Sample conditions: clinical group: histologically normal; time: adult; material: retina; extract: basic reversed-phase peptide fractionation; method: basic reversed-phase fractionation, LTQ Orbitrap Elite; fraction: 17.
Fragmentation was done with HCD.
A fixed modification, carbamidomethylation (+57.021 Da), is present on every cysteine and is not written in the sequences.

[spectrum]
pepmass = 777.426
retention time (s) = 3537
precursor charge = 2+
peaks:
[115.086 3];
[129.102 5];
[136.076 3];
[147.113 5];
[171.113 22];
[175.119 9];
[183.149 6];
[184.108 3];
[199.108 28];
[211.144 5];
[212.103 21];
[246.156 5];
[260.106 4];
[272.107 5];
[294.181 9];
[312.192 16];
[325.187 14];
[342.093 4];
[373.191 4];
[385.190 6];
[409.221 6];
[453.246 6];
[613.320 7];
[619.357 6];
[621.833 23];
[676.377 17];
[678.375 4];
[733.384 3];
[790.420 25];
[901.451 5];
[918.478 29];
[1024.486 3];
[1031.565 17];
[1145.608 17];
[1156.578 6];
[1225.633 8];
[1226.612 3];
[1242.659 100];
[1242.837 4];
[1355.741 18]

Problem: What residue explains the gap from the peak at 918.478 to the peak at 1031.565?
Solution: The peaks are 113.087 apart, matching leucine or isoleucine (L/I) with residue mass 113.084.

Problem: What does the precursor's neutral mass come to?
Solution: A neutral mass of 1552.837 Da follows from (m/z − 1.00728) × 2.

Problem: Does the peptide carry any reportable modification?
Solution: Modifications to report: none.

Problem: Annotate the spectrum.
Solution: 175.119 -> y1 +R, 246.156 -> y2 +A, 409.221 -> y3 +Y, 619.357 -> y5 +PI, 676.377 -> y6 +G, 790.420 -> y7 +N, 918.478 -> y8 +Q, 1031.565 -> y9 +L, 1145.608 -> y10 +N, 1242.659 -> y11 +P, 621.833 -> y11 2+, 1355.741 -> y12 +L, 678.375 -> y12 2+, 199.108 -> b2 +TP, 312.192 -> b3 +L, 901.451 -> y8-NH3, 1225.633 -> y11-NH3, 613.320 -> y11-NH3 2+, 294.181 -> b3-H2O, 171.113 -> a2, 183.149 -> internal PL-CO, 184.108 -> internal PN-CO, 211.144 -> internal PL, 212.103 -> internal PN, 325.187 -> internal LPN, 453.246 -> internal PNLQ, 136.076 -> imm Y

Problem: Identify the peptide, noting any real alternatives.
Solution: TPLPNLQNGPIYAR (99%)